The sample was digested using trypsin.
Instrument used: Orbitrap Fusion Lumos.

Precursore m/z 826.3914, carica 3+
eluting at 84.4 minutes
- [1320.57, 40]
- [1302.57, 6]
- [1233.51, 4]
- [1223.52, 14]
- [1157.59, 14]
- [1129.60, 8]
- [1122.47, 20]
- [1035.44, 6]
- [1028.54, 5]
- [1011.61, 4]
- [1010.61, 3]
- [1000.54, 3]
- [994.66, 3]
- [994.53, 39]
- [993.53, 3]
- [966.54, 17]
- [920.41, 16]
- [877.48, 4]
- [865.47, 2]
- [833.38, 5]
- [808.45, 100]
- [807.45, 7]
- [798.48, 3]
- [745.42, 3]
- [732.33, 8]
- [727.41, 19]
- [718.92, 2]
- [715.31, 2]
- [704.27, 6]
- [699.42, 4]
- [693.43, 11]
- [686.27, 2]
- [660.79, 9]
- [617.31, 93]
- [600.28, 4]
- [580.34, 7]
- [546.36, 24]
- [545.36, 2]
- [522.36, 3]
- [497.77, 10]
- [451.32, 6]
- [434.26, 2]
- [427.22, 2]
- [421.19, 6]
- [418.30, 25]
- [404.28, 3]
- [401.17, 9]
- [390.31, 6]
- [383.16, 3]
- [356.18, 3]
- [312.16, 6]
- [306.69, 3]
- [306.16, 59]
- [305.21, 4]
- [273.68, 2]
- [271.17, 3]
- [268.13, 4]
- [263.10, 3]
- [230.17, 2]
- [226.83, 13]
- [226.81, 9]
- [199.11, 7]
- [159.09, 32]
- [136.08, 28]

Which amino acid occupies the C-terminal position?
Arginine, i.e. R.

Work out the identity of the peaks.
136.08 imm(Y), 159.09 imm(W), 199.11 internal PT, 263.10 internal FD, 305.21 tag ion, 306.16 y2, 312.16 internal DPV, 390.31 a1, 401.17 internal PTSD, 418.30 b1, 421.19 y3, 546.36 b2, 600.28 y5-NH3, 617.31 y5, 660.79 y12++, 693.43 b3, 715.31 y6-NH3, 732.33 y6, 808.45 b4, 833.38 y7, 920.41 y8, 966.54 a5, 994.53 b5, 1035.44 y9, 1122.47 y10, 1129.60 a6, 1157.59 b6, 1223.52 y11, 1302.57 y12-H2O, 1320.57 y12

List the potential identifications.
(tmtpro)-IQFDWYPTSDSTDPVDMR - 0.99

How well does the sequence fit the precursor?
By calculation the m/z is 826.3920, which means an error of -0.7 ppm.

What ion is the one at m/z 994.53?
m/z: 994.53 | Ion: b5 | Description: the first 5 residues (IQFDW), charge 1+